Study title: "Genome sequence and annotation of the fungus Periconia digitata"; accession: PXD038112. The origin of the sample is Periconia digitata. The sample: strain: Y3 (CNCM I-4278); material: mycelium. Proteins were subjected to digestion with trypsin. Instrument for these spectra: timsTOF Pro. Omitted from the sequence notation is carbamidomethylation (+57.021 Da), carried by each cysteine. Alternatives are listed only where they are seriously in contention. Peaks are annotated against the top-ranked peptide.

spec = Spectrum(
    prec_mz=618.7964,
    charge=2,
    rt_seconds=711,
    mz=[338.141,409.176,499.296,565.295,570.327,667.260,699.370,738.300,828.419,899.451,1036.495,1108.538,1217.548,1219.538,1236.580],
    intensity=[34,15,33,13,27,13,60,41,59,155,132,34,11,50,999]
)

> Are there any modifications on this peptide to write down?
Yes, modified as follows: acetylation on the N-terminus.

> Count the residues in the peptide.
11 residues.

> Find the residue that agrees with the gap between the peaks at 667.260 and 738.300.
Difference 71.040, in line with alanine (A) (residue mass 71.037).

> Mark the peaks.
338.141 -> b3, 409.176 -> b4, 499.296 -> y4, 570.327 -> y5, 667.260 -> b6, 699.370 -> y6, 738.300 -> b7, 828.419 -> y7, 899.451 -> y8, 1036.495 -> y9, 1236.580 -> p

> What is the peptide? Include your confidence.
(ac)-SAHAEEAPLNR
Estimated probability: 99%

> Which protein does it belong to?
PLP-dependent transferase (PDIGIT_LOCUS11960, A0A9W4XSA8), residues 2 to 12.